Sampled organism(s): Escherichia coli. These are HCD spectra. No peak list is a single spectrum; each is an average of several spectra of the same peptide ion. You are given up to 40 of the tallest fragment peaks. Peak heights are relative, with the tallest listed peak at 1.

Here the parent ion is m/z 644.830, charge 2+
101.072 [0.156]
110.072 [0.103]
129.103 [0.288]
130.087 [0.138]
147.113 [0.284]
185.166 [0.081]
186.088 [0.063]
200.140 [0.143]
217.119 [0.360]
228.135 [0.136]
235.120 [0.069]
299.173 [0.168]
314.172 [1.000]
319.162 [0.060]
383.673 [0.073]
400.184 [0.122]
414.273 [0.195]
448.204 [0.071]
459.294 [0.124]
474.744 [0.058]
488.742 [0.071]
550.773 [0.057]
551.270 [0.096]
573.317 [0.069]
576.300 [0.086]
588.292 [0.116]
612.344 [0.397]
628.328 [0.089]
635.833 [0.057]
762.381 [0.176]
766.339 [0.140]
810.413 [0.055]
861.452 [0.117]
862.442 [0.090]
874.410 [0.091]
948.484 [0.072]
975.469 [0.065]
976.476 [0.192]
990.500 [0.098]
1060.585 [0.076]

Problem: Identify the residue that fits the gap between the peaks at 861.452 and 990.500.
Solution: The spacing of 129.048 matches glutamate (E), whose residue mass is 129.043.

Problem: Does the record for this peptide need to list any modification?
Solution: No, there is none to report.

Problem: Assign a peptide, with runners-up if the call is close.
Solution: LGQEVWKEGDK, almost certain, 99%

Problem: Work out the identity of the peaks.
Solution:
y1-H2O 129.103
y1 147.113
y6 762.381
b3 299.173
imm(Q) 101.072
y1-NH3 130.087
y7 861.452
y10++ 588.292
y8 990.500
y9-NH3++ 551.270
y7 13C 862.442
y5 576.300
y4 448.204
y3 319.162
p-H2O++ 635.833
y9-H2O++ 550.773

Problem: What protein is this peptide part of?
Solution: Maltoporin (lamB, P02943), residues 71 to 81.

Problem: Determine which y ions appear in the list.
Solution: y1, y3, y4, y5, y6, y7, y8 and y10.

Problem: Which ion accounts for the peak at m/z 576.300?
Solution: What appears at m/z 576.300 is y5, namely the last 5 residues (KEGDK), charge 1+.

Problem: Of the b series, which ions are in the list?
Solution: b3.